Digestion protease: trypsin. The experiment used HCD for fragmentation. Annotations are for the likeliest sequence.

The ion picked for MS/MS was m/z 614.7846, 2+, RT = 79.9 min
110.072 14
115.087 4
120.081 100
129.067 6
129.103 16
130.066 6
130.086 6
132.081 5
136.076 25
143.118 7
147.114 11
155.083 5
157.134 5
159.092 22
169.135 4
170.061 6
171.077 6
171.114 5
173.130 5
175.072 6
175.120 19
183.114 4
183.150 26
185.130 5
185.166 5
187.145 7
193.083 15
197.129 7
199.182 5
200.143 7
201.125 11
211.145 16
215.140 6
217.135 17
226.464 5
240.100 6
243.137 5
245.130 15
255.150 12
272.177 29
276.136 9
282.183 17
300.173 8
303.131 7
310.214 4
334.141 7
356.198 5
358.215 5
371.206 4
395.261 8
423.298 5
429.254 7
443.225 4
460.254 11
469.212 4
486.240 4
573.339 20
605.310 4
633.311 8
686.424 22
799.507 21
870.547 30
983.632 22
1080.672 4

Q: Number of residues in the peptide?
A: 10 residues.

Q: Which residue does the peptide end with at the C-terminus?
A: Residue: serine (S).

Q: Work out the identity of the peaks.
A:
  120.081 immonium F
  272.177 a2
  159.092 immonium W
  193.083 y2
  633.311 b5
  300.173 b2
  303.131 y3-H2O
  334.141 internal ADF
  175.072 y2-H2O
  605.310 a5
  486.240 b4
  371.206 b3

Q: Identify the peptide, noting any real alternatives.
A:
#1 WLADFFQQSS: 99%

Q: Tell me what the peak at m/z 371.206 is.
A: m/z 371.206 corresponds to b3, i.e. the first 3 residues (WLA), charge 1+.

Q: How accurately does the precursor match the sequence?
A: Theory gives m/z 614.7853; the error is then -1.1 ppm.